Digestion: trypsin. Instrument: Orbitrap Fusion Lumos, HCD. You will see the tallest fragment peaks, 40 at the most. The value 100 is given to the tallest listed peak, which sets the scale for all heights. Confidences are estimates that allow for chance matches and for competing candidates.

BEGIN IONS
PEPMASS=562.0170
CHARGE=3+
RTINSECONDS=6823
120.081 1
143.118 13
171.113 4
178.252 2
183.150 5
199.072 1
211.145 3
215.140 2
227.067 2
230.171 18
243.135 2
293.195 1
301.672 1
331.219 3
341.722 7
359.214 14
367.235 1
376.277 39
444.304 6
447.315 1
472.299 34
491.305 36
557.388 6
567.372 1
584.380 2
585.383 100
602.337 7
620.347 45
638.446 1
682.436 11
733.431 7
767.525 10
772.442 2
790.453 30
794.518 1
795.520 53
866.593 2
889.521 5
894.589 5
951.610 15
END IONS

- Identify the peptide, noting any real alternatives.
  (+229.16)-ELLPLVGLEDK(+229.16) (confidence 0.99)

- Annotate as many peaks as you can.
  585.38 → b3+
795.52 → b5+
620.35 → y3+
376.28 → y1+
491.31 → y2+
472.30 → b2+
790.45 → y5+
230.17 → tag ion
951.61 → b7+
359.21 → b1+
143.12 → internal GL-CO
682.44 → b4+
767.53 → a5+
602.34 → y3-H2O+
733.43 → y4+
557.39 → a3+
444.30 → a2+
889.52 → y6+
894.59 → b6+
183.15 → internal LP-CO
171.11 → internal GL
211.15 → internal LP
331.22 → a1+
215.14 → internal LE-CO
866.59 → a6+
772.44 → y5-H2O+
243.14 → internal LE
301.67 → y3-H2O++
367.24 → internal PLVG
567.37 → b3-H2O+